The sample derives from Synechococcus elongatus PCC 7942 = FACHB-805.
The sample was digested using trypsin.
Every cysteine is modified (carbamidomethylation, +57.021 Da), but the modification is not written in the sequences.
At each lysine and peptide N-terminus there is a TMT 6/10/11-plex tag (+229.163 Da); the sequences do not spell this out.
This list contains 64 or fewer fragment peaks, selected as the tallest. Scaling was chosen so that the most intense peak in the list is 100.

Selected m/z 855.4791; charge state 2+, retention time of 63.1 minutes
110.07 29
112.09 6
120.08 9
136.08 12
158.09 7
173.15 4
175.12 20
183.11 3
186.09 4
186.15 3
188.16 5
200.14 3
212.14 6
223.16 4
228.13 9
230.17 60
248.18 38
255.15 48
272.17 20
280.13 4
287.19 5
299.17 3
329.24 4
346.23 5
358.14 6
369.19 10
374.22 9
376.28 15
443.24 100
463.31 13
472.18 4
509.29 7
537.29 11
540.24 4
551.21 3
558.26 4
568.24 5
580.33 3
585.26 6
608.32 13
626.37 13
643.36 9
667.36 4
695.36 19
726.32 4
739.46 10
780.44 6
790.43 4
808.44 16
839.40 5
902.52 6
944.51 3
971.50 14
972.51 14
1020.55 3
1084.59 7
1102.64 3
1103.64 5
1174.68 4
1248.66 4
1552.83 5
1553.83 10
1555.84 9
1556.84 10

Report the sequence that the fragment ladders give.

Charge 2+ and m/z 855.4791 put the neutral mass of the precursor at 1708.944 Da.

Beginning at water plus a proton (19.018), read the y ions from the C-terminus:
y1 376.28: +357.26 = K(+229.16)
y2 463.31: +87.03 = S
y3 626.37: +163.06 = Y
y4 739.46: +113.09 = L/I
y5 902.52: +163.06 = Y
y7 1102.64: +200.12 = a gap, perhaps L/I + S, or T + V
Final y -> MH+: 607.31 = a gap (residues unknown)

b series read N-terminus first; origin at a proton (1.007):
b1 287.19: +286.18 = G with the terminal +229.16
b2 374.22: +87.03 = S
b3 537.29: +163.07 = Y
b4 608.32: +71.03 = A
b5 695.36: +87.04 = S
b6 808.44: +113.08 = L/I
b7 971.50: +163.06 = Y
b8 1084.59: +113.09 = L/I
From the end of the b ladder to the whole peptide (MH+, less water): 607.35 = a gap (residues unknown)

GSYASLYLYSK matches; calculated mass 1708.944 Da. The steps do not tell L from I, so the letters chosen there are not shown by the ladders.

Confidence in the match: near certain
Peak labels: y1 = 376.28; y2 = 463.31; y3 = 626.37; y4 = 739.46; y5 = 902.52; y7 = 1102.64; b1 = 287.19; b2 = 374.22; b3 = 537.29; b4 = 608.32; b5 = 695.36; b6 = 808.44; b7 = 971.50; b8 = 1084.59; b6-H2O = 790.43; a2 = 346.23; a3 = 509.29; a4 = 580.33; a5 = 667.36; a6 = 780.44; immonium Y = 136.08; tag ion = 230.17; b7 M+1 = 972.51